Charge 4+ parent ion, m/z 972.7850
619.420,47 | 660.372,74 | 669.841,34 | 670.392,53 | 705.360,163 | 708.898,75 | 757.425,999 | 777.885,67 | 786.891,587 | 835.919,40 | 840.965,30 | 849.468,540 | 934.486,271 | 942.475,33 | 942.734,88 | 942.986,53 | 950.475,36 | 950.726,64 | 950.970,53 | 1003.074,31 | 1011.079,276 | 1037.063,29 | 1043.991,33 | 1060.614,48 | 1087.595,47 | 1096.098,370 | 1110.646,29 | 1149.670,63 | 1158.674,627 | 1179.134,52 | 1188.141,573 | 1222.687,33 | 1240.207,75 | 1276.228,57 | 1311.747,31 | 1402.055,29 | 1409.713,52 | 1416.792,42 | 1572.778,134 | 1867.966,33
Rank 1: LTHVEPQDFSLAAYPVVPLIPSPPPPPLGTSPSLTPR
Confidence: probable, 90%
PTMs: none; Chemical formula: C182H283N43O51; Precursor error: +6.1 ppm; Bonds covered: 12 of 36; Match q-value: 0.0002; Protein's organism: Mus musculus
Peak assignments:
619.420,47 int(PVVPLI) | 660.372,74 y13(2+) | 669.841,34 b12(2+) | 670.392,53 y6 | 705.360,163 b13(2+) | 708.898,75 y14(2+) | 757.425,999 y7 | 777.885,67 b14-H2O(2+) | 786.891,587 b14(2+) | 835.919,40 ? | 840.965,30 ? | 849.468,540 y17(2+) | 934.486,271 b17(2+) | 942.475,33 ? | 942.734,88 ? | 942.986,53 ? | 950.475,36 ? | 950.726,64 ? | 950.970,53 ? | 1003.074,31 ? | 1011.079,276 y20(2+) | 1037.063,29 ? | 1043.991,33 ? | 1060.614,48 y21(2+) | 1087.595,47 ? | 1096.098,370 b20(2+) | 1110.646,29 ? | 1149.670,63 y23-H2O(2+) | 1158.674,627 y23(2+) | 1179.134,52 b22-H2O(2+) | 1188.141,573 b22(2+) | 1222.687,33 y12 | 1240.207,75 y24(2+) | 1276.228,57 ? | 1311.747,31 ? | 1402.055,29 ? | 1409.713,52 b13 | 1416.792,42 y14 | 1572.778,134 b14 | 1867.966,33 b17

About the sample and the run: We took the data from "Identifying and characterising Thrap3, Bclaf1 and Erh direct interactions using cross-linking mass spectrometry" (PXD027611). Species: Mus musculus. Digest: trypsin. How were the spectra acquired? On Orbitrap Fusion Lumos, using CID.